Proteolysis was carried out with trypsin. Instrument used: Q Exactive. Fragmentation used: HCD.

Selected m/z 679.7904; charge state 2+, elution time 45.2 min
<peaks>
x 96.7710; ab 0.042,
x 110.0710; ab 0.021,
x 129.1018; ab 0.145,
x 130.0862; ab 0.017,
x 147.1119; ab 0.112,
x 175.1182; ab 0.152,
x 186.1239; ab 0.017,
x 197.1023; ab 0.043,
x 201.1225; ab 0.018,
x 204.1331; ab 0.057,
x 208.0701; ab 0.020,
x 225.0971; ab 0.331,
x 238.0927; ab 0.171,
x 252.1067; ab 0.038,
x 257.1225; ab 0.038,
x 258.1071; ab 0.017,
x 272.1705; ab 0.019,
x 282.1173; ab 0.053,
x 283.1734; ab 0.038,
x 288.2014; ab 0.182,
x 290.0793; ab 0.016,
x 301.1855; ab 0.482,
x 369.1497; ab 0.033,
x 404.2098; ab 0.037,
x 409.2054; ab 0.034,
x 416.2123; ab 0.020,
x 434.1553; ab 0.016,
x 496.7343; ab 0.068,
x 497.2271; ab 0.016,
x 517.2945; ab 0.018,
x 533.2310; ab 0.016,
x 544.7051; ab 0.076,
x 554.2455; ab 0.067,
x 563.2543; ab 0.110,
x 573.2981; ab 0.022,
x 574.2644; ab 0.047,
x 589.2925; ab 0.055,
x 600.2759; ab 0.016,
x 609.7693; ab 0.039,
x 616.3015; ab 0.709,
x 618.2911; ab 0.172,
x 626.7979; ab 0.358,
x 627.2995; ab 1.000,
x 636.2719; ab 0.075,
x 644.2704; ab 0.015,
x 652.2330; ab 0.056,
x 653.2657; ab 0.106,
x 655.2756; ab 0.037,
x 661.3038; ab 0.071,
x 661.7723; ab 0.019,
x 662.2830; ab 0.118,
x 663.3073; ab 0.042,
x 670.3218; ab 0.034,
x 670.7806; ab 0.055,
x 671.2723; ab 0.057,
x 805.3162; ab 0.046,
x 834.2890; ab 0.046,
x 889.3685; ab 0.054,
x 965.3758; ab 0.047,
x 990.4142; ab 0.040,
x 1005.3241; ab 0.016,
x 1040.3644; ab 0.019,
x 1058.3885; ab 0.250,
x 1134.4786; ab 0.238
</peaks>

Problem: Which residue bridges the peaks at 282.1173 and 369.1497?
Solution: The residue mass of serine (S) is 87.0320, which matches the gap of 87.0324.

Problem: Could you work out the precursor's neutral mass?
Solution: Neutral mass: 1357.566 Da; formula: (m/z − 1.00728) × 2.

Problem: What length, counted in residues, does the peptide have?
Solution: The peptide has 13 residues.

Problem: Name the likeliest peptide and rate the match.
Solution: SHGSTGQC(cam)QDPGK
Reliability: near certain
Other candidates: none found

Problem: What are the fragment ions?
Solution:
y3	301.19
b2	225.10
b10	1058.39
y11	1134.48
y1-H2O	129.10
y1	147.11
y12++	636.27
y2	204.13
parent-NH3++	671.27
parent-H2O++	670.78
b3	282.12
a2	197.10
y3-H2O	283.17
b7	655.28
b4	369.15
imm. H	110.07
y4	416.21
y2-H2O	186.12
y1-NH3	130.09

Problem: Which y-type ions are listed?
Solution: y1, y2, y3, y4, y11 and y12.